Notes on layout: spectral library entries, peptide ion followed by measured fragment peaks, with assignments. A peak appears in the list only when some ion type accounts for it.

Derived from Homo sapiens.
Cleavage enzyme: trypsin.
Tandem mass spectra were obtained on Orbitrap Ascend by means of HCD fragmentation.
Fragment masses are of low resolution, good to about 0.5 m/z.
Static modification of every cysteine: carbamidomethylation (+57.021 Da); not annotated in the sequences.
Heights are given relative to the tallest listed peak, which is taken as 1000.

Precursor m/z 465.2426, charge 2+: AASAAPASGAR
115.1: 59 a2
143.1: 224 b2
230.2: 58 b3
246.2: 118 y2
273.2: 80 a4
301.2: 166 b4
303.2: 119 y3
441.3: 99 a6
443.3: 84 y5-18
456.3: 477 p-18^2
461.3: 172 y5
469.3: 144 b6
611.4: 73 y7-18
627.4: 59 b8
629.5: 812 y7
656.4: 93 a9
666.4: 201 b9-18
684.5: 975 b9
700.4: 437 y8
737.5: 54 b10-18
755.5: 644 b10
787.5: 1000 y9
Chance of being right: 98%